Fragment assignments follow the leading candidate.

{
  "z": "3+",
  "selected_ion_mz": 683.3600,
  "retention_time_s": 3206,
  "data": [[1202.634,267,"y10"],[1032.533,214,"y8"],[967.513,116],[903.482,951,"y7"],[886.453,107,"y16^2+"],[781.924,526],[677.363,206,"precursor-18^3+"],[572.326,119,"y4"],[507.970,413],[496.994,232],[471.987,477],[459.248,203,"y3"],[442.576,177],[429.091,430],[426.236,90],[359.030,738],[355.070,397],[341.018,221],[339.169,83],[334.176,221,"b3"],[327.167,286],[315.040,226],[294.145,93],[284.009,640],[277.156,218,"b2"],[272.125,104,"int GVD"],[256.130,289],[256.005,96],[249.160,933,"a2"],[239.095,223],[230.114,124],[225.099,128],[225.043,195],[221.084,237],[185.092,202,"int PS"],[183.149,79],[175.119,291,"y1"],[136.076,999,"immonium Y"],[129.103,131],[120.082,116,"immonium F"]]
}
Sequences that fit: {"YLGVDVAQGLEPSFLFHR": 0.90}
Elemental formula: C96H142N24O26 | Precursor error: +2.7 ppm | Explained intensity: 44% | Bonds covered: 8 of 17 | Taxon: Homo sapiens | Order taken from the database: Y1-L2, V4-Q8, G9-L10, P12-F14, F16-H17

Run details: Organism of origin: Homo sapiens. Fragmentation used: HCD.